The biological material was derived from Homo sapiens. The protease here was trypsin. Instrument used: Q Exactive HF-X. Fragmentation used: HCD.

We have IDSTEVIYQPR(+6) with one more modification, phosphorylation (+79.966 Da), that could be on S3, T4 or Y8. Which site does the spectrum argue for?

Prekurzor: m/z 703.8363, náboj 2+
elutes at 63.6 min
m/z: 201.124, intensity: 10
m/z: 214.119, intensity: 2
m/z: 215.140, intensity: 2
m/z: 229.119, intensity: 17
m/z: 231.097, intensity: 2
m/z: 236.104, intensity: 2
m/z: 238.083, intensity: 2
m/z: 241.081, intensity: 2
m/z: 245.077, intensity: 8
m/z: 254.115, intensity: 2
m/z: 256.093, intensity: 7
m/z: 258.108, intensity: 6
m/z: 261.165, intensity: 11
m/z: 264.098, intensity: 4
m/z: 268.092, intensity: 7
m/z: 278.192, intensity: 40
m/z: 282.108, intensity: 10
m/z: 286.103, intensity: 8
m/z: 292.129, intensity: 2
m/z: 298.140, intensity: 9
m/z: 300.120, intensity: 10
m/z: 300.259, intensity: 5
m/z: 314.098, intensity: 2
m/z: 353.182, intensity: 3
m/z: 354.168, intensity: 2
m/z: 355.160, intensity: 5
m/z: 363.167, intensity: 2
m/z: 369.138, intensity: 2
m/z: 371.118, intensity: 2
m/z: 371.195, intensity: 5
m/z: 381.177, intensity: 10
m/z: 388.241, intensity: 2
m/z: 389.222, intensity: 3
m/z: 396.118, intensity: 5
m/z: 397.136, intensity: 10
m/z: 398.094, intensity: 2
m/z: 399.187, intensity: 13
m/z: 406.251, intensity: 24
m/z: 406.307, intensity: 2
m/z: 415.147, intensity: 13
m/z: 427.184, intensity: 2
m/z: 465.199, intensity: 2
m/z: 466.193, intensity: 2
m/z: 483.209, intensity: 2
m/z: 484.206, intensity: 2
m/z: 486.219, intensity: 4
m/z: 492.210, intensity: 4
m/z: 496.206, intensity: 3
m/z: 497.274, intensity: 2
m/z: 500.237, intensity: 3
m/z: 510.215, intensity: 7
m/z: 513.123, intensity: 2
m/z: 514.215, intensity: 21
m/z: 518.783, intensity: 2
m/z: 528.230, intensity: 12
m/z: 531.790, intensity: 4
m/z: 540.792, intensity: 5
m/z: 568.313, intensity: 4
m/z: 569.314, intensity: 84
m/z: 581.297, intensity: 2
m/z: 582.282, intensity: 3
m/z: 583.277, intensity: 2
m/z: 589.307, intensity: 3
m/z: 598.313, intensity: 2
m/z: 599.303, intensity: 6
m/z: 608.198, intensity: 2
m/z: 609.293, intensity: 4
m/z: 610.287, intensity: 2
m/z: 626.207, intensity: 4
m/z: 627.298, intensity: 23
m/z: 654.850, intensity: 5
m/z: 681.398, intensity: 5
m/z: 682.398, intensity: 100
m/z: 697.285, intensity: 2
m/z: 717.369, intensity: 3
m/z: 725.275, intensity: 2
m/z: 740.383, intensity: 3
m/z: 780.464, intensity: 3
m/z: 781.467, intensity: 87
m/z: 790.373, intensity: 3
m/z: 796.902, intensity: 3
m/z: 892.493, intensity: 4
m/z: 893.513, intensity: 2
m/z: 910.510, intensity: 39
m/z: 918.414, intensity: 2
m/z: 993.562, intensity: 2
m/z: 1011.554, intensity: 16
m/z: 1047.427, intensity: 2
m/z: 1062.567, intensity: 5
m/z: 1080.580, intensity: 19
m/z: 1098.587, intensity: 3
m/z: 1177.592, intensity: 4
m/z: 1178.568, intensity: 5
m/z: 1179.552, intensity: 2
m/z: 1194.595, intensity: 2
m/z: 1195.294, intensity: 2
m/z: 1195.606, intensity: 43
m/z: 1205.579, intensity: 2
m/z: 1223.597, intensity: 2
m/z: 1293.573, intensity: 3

The location is S3: IDS(ph)TEVIYQPR(+6). A fit to b3 at 396.118 and y8 at 1011.554 is obtained with S3 and not with T4. On the basis of y4 at 569.314, y5 at 682.398 and y6 at 781.467, the site that fits is S3, not Y8.

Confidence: confident, 99%
Annotation: 278.19 (y2), 406.25 (y3), 569.31 (y4), 682.40 (y5), 781.47 (y6), 910.51 (y7), 1011.55 (y8), 1293.57 (y10), 229.12 (b2), 396.12 (b3), 626.21 (b5), 725.28 (b6), 261.17 (y2-NH3), 388.24 (y3-H2O), 389.22 (y3-NH3), 892.49 (y7-H2O), 497.27 (y8-H2O^2+), 1080.58 (y9-H3PO4), 540.79 (y9-H3PO4^2+), 1195.61 (y10-H3PO4), 298.14 (b3-H3PO4), 399.19 (b4-H3PO4), 528.23 (b5-H3PO4), 608.20 (b5-H2O), 627.30 (b6-H3PO4), 740.38 (b7-H3PO4), 201.12 (a2), 697.29 (a6), 654.85 (precursor-H3PO4^2+), 231.10 (int(TE)), 292.13 (int(YQ)), 398.09 (int(S(ph)TE)), 513.12 (int(DS(ph)TE))